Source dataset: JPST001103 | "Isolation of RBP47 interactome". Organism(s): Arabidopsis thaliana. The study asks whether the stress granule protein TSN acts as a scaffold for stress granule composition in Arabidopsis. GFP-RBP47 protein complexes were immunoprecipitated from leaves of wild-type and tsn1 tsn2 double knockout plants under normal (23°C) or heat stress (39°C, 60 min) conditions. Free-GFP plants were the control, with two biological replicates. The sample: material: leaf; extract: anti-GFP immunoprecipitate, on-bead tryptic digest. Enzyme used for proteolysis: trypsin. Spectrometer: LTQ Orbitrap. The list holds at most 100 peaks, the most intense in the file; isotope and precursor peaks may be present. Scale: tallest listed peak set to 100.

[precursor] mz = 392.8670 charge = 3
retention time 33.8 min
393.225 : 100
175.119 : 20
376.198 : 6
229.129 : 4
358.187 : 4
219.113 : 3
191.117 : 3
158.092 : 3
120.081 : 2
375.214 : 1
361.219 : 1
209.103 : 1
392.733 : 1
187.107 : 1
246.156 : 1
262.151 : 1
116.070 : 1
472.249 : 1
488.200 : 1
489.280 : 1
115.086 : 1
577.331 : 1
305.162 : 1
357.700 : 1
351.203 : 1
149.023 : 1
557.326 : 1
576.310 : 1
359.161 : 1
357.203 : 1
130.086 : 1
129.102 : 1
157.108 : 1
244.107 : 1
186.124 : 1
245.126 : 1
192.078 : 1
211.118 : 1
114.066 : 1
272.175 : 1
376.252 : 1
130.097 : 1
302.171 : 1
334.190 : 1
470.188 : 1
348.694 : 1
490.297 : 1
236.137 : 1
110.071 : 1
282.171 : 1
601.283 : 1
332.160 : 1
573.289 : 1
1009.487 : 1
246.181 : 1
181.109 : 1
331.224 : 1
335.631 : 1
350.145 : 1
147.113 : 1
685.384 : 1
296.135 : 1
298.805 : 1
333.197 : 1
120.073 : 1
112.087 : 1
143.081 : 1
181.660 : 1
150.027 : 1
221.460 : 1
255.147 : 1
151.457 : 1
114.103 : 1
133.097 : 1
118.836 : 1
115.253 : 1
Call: KDDEISQVSR
Probability correct: 99%
Lower-ranked matches: nothing close
PTMs: none
Precursor error: +0.8 ppm
Bonds covered: 7 of 9
Neutral mass: 1175.579 Da
Residues whose order the peaks leave open: K1-D3
What each peak is: 112.087: imm R-NH3 | 157.108: y1-H2O | 158.092: y1-NH3 | 175.119: y1 | 187.107: internal-VS | 236.137: y4-H2O^2+ | 245.126: y2-NH3 | 262.151: y2 | 359.161: b3 | 361.219: y3 | 470.188: b4-H2O | 472.249: y4-NH3 | 488.200: b4 | 489.280: y4 | 573.289: a5 | 576.310: y5 | 601.283: b5